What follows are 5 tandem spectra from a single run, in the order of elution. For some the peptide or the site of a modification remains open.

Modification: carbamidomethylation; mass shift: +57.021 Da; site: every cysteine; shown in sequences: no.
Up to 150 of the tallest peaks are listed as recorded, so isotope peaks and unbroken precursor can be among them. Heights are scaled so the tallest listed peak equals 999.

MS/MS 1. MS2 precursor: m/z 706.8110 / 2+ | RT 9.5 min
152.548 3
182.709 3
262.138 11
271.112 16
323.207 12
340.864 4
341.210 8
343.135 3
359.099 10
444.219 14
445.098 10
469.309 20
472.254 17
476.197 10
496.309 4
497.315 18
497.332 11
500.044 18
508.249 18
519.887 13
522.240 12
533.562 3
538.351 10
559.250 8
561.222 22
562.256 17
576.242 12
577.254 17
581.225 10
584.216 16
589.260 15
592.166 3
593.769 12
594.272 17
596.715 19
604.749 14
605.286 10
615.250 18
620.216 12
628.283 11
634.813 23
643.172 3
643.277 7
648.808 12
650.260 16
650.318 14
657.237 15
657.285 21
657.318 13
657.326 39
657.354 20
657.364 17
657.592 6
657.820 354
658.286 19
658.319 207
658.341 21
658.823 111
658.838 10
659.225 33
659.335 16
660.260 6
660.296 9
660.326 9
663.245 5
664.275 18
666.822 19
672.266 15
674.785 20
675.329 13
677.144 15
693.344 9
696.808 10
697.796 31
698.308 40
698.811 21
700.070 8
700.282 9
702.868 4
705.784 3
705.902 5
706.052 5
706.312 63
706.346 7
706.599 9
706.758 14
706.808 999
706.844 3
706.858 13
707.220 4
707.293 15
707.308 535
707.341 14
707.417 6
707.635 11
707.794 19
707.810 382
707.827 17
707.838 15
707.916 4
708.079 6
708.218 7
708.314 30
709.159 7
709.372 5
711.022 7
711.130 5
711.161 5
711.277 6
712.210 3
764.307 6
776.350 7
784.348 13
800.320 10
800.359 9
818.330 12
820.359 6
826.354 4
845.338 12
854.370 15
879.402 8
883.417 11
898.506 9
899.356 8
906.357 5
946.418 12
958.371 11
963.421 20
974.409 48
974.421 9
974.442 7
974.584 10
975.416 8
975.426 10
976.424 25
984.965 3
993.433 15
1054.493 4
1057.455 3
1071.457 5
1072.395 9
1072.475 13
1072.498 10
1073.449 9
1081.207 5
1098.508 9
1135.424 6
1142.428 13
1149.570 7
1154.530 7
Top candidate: RASEDTTSGS(+79.97)PPK
Confidence in the match: low, 60%
Lower-ranked matches: RASEDTTS(+79.97)GSPPK [very low, 15%]; RASEDTT(+79.97)SGSPPK [very low, 10%]
Assignments (best match):
parent^2	706.81
parent-98^2	657.82
parent-98^2 M+1	658.32
parent-98^2 M+2	658.82
parent-18^2	697.80
y8	854.37
b4	444.22
y3-18	323.21
y9-18^2	476.20
b10	1072.40
b10-98	974.42
b6	660.30
b10-98 M+1	975.42
b5	559.25
b6-17	643.28
b11-98	1071.46

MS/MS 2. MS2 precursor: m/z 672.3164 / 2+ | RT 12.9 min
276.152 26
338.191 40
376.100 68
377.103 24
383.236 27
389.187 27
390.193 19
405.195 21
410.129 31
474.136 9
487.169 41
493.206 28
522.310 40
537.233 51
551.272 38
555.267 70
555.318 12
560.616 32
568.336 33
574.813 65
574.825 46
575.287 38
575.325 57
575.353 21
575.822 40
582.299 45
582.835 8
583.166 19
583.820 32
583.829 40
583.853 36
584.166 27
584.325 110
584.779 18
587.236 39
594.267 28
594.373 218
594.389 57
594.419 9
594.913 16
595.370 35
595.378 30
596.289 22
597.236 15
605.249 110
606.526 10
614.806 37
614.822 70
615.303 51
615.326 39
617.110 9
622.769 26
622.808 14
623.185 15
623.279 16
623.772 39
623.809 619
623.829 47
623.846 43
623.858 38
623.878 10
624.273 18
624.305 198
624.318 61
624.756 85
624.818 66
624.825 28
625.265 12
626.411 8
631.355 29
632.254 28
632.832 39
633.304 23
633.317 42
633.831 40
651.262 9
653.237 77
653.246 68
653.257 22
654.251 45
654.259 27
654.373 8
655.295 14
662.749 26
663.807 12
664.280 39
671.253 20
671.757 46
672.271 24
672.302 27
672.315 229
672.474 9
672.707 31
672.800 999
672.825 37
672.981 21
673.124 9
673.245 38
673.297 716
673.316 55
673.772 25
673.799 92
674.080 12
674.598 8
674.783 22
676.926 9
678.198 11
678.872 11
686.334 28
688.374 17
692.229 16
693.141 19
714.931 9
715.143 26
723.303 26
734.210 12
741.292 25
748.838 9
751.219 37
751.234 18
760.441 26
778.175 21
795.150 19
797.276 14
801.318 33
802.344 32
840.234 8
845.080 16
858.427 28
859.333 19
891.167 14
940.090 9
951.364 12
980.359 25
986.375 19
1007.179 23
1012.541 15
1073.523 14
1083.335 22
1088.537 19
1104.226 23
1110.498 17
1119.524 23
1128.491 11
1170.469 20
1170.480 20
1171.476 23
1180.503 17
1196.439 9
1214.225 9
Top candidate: KSS(+79.97)ENNGTLVSK
Confidence in the match: very low, 25%
Lower-ranked matches: KS(+79.97)SENNGTLVSK [very low, 25%]
Assignments (best match):
parent^2	672.32
b11-17	1180.50
b10	1110.50
b7	797.28
parent-17^2	663.81
y10	1128.49

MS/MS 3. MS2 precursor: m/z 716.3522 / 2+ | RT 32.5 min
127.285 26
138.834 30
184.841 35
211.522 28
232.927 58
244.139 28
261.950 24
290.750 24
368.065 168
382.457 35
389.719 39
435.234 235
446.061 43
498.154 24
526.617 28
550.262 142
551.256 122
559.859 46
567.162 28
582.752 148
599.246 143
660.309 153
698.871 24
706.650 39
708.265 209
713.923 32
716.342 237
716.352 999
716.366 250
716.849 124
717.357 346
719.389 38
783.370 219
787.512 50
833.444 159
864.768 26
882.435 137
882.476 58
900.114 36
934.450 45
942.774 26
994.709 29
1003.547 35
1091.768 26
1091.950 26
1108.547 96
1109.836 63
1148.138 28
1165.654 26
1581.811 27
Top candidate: LLY(+79.97)EALVDCKK
Confidence in the match: fairly high, 90%
Formula: C61H103N14O21PS
Assignments:
parent^2	716.35
y3	435.23
b6	783.37
y7	833.44
b4	599.25
y4	550.26
b7	882.44
parent^2 M+1	716.85

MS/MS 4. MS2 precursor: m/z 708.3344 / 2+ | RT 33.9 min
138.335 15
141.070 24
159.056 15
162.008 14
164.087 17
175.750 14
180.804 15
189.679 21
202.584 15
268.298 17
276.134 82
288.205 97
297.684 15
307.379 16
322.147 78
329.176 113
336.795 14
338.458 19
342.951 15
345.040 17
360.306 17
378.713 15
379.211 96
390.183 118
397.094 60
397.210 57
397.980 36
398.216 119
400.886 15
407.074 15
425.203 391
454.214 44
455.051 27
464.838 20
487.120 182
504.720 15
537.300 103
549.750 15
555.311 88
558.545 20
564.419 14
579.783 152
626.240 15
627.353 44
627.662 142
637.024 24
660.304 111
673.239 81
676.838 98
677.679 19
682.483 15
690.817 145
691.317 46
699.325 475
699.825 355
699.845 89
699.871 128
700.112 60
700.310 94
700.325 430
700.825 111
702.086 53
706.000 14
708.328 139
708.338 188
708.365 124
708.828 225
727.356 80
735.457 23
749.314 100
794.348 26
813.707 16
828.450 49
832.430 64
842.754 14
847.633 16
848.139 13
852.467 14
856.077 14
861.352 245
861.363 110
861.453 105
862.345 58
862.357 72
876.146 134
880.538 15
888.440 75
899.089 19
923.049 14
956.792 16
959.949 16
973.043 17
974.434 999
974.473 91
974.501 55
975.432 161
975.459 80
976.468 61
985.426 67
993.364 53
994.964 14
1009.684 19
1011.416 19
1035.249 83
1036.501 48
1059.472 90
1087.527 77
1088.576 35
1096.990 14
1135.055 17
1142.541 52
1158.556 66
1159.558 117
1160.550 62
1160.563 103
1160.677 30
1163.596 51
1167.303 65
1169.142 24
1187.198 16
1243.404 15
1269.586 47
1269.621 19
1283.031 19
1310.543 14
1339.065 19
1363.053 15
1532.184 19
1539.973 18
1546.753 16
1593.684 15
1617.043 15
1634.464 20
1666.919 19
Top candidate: QEAILNY(+79.97)ESLR
Confidence in the match: fairly high, 95%
Formula: C58H95N16O23P
Assignments:
y7	974.43
parent-18^2	699.33
b4-17	425.20
parent-18^2 M+1	699.83
y6	861.35
parent^2	708.34
int. NY(+79.97)E	487.12
y7 M+1	975.43
y9^2	579.78
b5-18	537.30
y2	288.21
b5	555.31
y8	1087.53
y9	1158.56
y10-18	1269.59

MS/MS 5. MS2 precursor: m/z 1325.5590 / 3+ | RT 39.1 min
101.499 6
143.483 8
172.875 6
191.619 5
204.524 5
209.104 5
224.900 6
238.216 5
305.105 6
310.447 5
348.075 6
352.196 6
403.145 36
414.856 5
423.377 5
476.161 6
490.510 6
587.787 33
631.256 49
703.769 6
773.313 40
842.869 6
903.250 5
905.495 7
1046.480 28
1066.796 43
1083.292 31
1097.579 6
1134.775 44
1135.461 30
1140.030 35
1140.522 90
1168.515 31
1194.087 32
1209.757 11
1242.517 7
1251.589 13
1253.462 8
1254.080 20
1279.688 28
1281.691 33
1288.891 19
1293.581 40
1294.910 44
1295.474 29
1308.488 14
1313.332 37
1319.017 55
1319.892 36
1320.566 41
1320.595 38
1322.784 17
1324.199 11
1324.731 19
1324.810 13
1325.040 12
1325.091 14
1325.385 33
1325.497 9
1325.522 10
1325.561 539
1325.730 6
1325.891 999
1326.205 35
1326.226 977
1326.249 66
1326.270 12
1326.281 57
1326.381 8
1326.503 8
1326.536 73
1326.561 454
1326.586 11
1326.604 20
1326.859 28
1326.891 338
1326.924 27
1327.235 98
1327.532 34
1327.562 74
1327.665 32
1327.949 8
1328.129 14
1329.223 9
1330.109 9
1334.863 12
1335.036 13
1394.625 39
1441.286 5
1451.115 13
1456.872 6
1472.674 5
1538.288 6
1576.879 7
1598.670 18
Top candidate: DAESVECPDADSLNIPDVDEEGY(+79.97)SIKPETNQNDTK
Confidence in the match: low, 40%
Lower-ranked matches: DAESVECPDADS(+79.97)LNIPDVDEEGYSIKPETNQNDTK [very low, 15%]
Assignments (best match):
parent^3 M+1	1325.89
parent^3 M+2	1326.23
parent^3	1325.56
b6	631.26
y22^2	1293.58
parent-17^3	1319.89
b4	403.15
y10^2	587.79
y9	1046.48
b15-18	1598.67
y25^2	1451.12

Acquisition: Sample organism: Homo sapiens. Conditions of this sample: strain: HEK293T; material: cell lysate; extract: TiO2 phosphopeptide enrichment. Proteins were proteolysed with trypsin.